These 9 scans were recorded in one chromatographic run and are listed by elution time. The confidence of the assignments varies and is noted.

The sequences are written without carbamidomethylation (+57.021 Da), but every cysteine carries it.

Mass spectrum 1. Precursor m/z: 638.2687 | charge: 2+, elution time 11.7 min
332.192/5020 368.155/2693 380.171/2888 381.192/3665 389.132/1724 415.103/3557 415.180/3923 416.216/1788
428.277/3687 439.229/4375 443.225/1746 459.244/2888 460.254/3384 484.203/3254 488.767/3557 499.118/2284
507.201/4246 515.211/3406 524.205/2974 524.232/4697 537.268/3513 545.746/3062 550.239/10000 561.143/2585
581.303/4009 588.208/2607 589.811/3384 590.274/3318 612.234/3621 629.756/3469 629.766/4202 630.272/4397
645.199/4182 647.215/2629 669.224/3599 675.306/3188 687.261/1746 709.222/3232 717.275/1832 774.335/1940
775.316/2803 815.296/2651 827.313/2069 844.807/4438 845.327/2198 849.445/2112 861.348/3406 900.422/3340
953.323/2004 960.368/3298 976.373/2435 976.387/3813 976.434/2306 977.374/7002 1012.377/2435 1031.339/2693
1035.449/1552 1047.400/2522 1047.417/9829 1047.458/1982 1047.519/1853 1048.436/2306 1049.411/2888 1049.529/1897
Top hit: EVADSY[Phospho]AQNAK (90%); alternatively EVADS[Phospho]YAQNAK (5%)
The site of the modification is ambiguous.
Monoisotopic mass: 1274.5180 Da; Cleavages seen: 5 of 10
Peak labels for the leading candidate: y3 (332.19), b4 (415.18), y4-17 (443.23), y4 (460.25), b5-18 (484.20), y9-18^2 (515.21), y9^2 (524.21), p-17^2 (629.76), y7 (861.35), y8 (976.37), y9 (1047.42)

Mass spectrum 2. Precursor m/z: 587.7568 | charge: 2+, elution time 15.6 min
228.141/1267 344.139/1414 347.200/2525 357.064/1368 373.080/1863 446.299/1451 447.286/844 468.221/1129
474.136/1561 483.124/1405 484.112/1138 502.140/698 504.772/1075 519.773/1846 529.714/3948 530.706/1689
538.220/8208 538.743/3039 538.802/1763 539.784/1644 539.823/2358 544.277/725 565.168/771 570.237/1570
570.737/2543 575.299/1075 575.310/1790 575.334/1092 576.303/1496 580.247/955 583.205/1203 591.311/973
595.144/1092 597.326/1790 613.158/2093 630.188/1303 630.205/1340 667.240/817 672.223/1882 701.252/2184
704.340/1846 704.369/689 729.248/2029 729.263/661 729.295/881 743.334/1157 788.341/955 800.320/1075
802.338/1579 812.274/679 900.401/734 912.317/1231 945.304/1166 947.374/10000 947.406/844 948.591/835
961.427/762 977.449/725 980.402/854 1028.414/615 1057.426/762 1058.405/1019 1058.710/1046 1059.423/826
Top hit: VQY[Phospho]EEVAEK (99%)
Monoisotopic mass: 1173.4955 Da; Cleavages seen: 6 of 8; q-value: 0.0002
Peak labels: y8-17^2 (529.71), y8^2 (538.22), y5 (575.30), a5 (701.25), y6 (704.34), b5 (729.25), y7 (947.37), b8 (1028.41), y8-18 (1057.43), y8-17 (1058.41)

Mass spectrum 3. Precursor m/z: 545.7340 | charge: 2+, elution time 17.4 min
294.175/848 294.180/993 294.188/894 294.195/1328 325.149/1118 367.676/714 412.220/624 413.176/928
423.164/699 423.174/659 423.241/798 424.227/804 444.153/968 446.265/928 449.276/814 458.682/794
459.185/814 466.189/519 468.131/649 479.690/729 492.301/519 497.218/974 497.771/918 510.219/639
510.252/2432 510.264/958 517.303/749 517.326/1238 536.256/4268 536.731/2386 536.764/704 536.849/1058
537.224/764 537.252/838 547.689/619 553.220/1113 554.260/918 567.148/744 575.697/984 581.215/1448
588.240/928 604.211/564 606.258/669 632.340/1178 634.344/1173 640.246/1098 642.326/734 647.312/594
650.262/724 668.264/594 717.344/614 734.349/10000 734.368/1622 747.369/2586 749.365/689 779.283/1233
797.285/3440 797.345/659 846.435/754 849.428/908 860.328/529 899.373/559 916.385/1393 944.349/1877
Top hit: Y[Phospho]LSHSEFK (99%)
Monoisotopic mass: 1089.4532 Da; Cleavages seen: 6 of 7; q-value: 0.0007
Peak labels: y2 (294.18), y6^2 (367.68), y7^2 (424.23), b3 (444.15), y4 (510.25), p-18^2 (536.73), p-17^2 (537.22), b4 (581.22), y5 (647.31), y6 (734.35), b6-18 (779.28), b6 (797.29), b7 (944.35)

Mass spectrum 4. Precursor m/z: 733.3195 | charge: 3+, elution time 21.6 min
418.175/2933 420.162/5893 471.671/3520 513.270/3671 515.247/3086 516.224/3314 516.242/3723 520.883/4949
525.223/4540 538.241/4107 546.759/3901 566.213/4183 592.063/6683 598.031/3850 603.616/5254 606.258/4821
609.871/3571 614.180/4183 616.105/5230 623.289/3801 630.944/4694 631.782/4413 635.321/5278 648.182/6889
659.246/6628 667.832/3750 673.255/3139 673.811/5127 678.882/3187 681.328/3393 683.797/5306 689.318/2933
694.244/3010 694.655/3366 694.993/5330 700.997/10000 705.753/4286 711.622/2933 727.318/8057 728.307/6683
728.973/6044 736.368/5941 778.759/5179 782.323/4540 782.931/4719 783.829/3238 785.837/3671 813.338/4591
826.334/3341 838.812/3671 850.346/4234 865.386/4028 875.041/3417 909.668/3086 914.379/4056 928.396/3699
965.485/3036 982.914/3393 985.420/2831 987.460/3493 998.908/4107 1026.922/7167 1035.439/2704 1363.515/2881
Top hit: KSEAGHASS[Phospho]PDSEVTSLCQK (45%); alternatively KSEAGHASSPDS[Phospho]EVTSLCQK (25%); alternatively KSEAGHAS[Phospho]SPDSEVTSLCQK (15%)
The site of the modification is ambiguous.
Peak labels for the leading candidate: y3-17 (418.18), y11-18^2 (623.29), y5 (635.32), b13-18^2 (673.26), b7 (681.33), p-18^3 (727.32), y6 (736.37), b15^2 (782.32), y14-18^2 (785.84), y18-18^2 (982.91), y19-17^2 (1026.92), y19^2 (1035.44), b13 (1363.52)

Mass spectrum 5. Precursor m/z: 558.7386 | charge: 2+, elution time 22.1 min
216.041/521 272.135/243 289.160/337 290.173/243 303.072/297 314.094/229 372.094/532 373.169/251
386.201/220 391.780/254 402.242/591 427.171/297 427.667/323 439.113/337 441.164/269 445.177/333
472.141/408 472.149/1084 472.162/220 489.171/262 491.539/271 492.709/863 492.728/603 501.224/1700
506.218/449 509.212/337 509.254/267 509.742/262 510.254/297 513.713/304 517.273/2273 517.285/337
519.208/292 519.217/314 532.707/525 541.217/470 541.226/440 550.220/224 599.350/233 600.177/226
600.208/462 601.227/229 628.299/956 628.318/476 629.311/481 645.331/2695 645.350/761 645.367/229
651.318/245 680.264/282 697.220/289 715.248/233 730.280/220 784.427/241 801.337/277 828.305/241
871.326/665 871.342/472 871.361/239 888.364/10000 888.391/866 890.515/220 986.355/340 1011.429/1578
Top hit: DIY[Phospho]QDLNR (99%)
Monoisotopic mass: 1115.4649 Da; Cleavages seen: 6 of 7; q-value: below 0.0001
Peak labels: imm Y(ph) (216.04), y2-17 (272.14), y2 (289.16), internal-Y[Phospho]Q (372.09), y3 (402.24), b3 (472.15), y7-17^2 (492.71), y7^2 (501.22), p-98^2 (509.74), y4 (517.27), p-17^2 (550.22), b4 (600.21), y5-17 (628.30), y5 (645.33), b5-18 (697.22), b6 (828.31), y6-17 (871.34), y6 (888.36)

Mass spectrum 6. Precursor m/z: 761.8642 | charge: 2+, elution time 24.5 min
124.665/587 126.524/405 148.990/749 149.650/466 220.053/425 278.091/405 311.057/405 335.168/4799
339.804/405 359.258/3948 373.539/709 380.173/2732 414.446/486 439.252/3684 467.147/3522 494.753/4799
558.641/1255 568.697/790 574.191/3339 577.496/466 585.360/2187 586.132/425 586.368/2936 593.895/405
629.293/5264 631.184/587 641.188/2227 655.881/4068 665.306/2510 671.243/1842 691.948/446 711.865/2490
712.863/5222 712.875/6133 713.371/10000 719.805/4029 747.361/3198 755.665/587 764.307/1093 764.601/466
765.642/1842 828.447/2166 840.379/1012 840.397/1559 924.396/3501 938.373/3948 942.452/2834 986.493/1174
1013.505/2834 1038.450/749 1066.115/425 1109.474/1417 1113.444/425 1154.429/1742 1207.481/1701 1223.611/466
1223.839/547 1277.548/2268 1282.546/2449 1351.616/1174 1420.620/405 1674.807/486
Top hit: RGSLS[Phospho]NAGDPEIVK (70%); alternatively RGS[Phospho]LSNAGDPEIVK (15%)
The site of the modification is ambiguous.
Peak labels for the leading candidate: y5 (585.36), p-98^2 (712.88), p-98^2 iso1 (713.37), y8 (828.45), b9-98 (840.40), b9 (938.37), y10 (1109.47), b12 (1277.55)

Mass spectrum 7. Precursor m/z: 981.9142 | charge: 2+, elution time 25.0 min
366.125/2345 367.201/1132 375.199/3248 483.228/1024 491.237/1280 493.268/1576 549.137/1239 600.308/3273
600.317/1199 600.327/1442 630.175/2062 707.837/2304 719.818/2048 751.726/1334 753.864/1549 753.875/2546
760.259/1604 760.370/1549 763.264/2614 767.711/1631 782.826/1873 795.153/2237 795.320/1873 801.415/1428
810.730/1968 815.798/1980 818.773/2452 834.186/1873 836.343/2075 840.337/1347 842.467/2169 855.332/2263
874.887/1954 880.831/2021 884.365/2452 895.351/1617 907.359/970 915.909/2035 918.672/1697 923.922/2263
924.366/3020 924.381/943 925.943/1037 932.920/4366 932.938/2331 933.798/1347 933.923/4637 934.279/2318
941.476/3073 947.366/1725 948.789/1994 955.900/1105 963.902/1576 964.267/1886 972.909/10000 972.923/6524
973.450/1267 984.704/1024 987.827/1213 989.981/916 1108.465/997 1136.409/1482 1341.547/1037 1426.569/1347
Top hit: EVGGGHGCTS[Phospho]PPFPQEAR (90%)
Monoisotopic mass: 1961.8091 Da; Cleavages seen: 5 of 17; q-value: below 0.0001
Peak labels: y3 (375.20), y5 (600.31), b9 (855.33), b10-98 (924.37), p-98^2 (932.92), y8 (941.48), p-18^2 (972.91), y9 (1108.47), y12 (1426.57)

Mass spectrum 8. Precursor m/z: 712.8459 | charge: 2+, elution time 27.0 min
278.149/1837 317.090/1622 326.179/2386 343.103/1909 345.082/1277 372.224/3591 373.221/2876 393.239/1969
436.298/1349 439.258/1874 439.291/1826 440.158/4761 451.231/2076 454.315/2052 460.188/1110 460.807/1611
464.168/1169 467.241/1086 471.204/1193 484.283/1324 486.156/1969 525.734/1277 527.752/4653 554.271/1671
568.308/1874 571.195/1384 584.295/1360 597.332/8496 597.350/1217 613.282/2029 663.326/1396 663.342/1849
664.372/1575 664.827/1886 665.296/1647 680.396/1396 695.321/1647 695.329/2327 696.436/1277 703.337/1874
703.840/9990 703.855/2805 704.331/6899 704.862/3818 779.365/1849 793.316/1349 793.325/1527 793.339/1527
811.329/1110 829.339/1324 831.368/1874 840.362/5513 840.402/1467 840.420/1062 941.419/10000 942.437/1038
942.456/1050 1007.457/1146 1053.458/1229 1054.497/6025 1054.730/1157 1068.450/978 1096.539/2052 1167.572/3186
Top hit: QELITY[Phospho]PQPQK (99%)
Monoisotopic mass: 1423.6748 Da; Cleavages seen: 6 of 10; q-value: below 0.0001
Peak labels: internal-TY[Phospho]-28 (317.09), internal-TY[Phospho] (345.08), y3 (372.22), internal-PQPQ (451.23), y7^2 (471.20), b4 (484.28), y8^2 (527.75), b5-17 (568.31), y9^2 (584.30), y5 (597.33), p-18^2 (703.84), p-17^2 (704.33), b6-17 (811.33), y6 (840.36), y7 (941.42), b8 (1053.46), y8 (1054.50), y9 (1167.57)

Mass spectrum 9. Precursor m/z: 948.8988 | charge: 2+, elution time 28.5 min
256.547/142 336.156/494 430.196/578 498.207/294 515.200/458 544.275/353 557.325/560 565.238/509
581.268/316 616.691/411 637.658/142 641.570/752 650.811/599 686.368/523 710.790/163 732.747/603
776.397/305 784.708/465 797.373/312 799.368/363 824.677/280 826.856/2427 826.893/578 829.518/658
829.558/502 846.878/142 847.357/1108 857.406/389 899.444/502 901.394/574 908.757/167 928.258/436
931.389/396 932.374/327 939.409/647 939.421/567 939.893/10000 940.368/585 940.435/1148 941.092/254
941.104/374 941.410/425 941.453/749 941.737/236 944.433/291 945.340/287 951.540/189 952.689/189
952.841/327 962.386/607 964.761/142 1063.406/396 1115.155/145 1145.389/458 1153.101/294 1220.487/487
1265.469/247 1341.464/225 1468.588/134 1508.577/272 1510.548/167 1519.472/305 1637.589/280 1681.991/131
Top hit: EDPNRLY[Phospho]Y[Phospho]EPAELK (90%)
Monoisotopic mass: 1895.7744 Da; Cleavages seen: 4 of 13; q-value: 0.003
Peak labels: y5 (557.33), y6 (686.37), y12^2 (826.86), p-18^2 (939.89), p-17^2 (940.37), b12 (1637.59)

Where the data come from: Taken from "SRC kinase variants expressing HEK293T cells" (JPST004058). Sample species: Homo sapiens. Conditions of this sample: strain: HEK293T; material: cell lysate; extract: TiO2 phosphopeptide enrichment. Proteins were digested with trypsin.